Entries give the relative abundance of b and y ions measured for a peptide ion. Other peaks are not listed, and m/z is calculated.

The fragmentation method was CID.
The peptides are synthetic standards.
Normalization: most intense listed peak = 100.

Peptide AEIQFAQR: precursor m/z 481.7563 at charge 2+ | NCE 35
175.119 12 y1
201.087 36 b2
261.145 7 y4++
303.178 19 y2
314.171 25 b3
325.174 2 y5++
374.215 40 y3
381.716 100 y6++
442.230 20 b4
446.238 5 y7++
521.283 71 y4
589.298 17 b5
649.342 70 y5
660.335 14 b6
762.426 49 y6
788.394 13 b7

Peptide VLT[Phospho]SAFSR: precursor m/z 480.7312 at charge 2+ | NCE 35
175.119 5 y1
213.160 39 b2
262.151 15 y2
374.655 1 y6++
394.174 20 b3
409.219 42 y3
552.243 3 b5
567.289 39 y5
699.311 1 b6
748.303 100 y6
861.387 7 y7

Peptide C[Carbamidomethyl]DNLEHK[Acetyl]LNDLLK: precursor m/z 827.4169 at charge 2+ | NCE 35
260.197 8 y2
276.065 3 b2
358.221 3 y6++
373.281 32 y3
385.150 1 b6++
390.108 17 b3
443.274 1 y7++
470.203 3 b7++
488.308 12 y4
503.192 17 b4
511.803 16 y8++
526.745 9 b8++
576.325 2 y9++
583.767 11 b9++
602.351 21 y5
632.234 29 b5
632.867 14 y10++
641.280 34 b10++
689.888 100 y11++
697.822 16 b11++
715.435 33 y6
747.402 13 y12++
754.364 12 b12++
769.293 26 b6
885.540 28 y7
939.399 32 b7
1022.599 68 y8
1052.483 22 b8
1151.642 44 y9
1166.526 14 b9
1264.726 22 y10
1281.553 36 b10
1378.769 3 y11
1394.637 21 b11
1507.721 36 b12

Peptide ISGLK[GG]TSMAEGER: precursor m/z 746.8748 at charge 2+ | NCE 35
258.145 4 b3
304.162 2 y2
357.711 2 b6++
361.183 18 y3
371.229 5 b4
390.171 2 y7++
490.226 16 y4
502.266 1 b9++
561.263 47 y5
566.787 1 b10++
595.298 5 b11++
613.367 34 b5
618.306 12 y10++
646.817 56 y11++
690.333 98 y12++
692.303 19 y6
714.414 22 b6
779.335 49 y7
801.446 5 b7
880.383 100 y8
932.487 14 b8
1003.524 6 b9
1122.521 32 y9
1132.567 10 b10
1189.588 1 b11
1235.605 1 y10
1292.626 4 y11
1318.631 6 b12

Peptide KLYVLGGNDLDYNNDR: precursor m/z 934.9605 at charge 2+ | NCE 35
404.189 3 y3
405.250 4 b3
504.318 12 b4
518.232 10 y4
617.402 23 b5
674.424 10 b6
681.295 67 y5
683.305 6 y12++
731.445 4 b7
732.839 2 y13++
733.370 1 b13++
796.322 18 y6
814.371 8 y14++
845.488 7 b8
870.913 10 y15++
909.406 32 y7
960.515 18 b9
1024.433 11 y8
1073.599 9 b10
1138.476 10 y9
1188.626 44 b11
1195.497 29 y10
1252.519 100 y11
1351.689 5 b12
1365.603 56 y12
1464.671 17 y13
1465.732 13 b13
1627.735 10 y14
1694.802 10 b15
1740.819 3 y15

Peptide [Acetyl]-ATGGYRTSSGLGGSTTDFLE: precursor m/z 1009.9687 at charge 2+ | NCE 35
329.146 1 b4
408.213 3 y3
492.209 4 b5
523.240 8 y4
547.267 2 b11++
604.289 1 b13++
624.288 5 y5
648.310 24 b6
698.329 2 b15++
725.335 11 y6
748.852 4 b16++
749.358 17 b7
764.368 4 y15++
806.366 9 b17++
812.367 7 y7
836.390 22 b8
845.900 9 y16++
869.389 16 y8
874.410 3 y17++
879.900 32 b18++
902.921 7 y18++
923.422 31 b9
926.410 88 y9
936.442 68 b19++
953.445 34 y19++
980.443 13 b10
1039.494 8 y10
1093.527 100 b11
1096.516 23 y11
1150.549 28 b12
1183.548 11 y12
1207.570 12 b13
1270.580 7 y13
1294.602 21 b14
1371.627 11 y14
1395.650 8 b15
1496.698 8 b16
1527.729 4 y15
1611.724 10 b17
1758.793 12 b18

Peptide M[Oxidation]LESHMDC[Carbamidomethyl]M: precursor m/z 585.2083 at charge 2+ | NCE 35
261.127 14 b2
307.634 1 b5++
310.089 30 y2
373.154 2 b6++
390.169 18 b3
390.627 5 y6++
425.116 11 y3
430.667 4 b7++
455.149 4 y7++
477.201 6 b4
510.683 100 b8++
511.691 27 y8++
556.156 20 y4
614.260 7 b5
693.215 7 y5
745.301 19 b6
780.247 26 y6
860.328 42 b7
909.290 31 y7
1020.358 35 b8
1022.374 3 y8

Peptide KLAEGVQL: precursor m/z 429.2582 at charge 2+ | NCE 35
132.102 18 y1
242.186 26 b2
260.160 37 y2
299.682 6 b6++
313.223 13 b3
359.229 2 y3
363.711 71 b7++
416.250 11 y4
442.266 16 b4
499.287 5 b5
545.293 11 y5
598.356 93 b6
616.330 39 y6
726.414 100 b7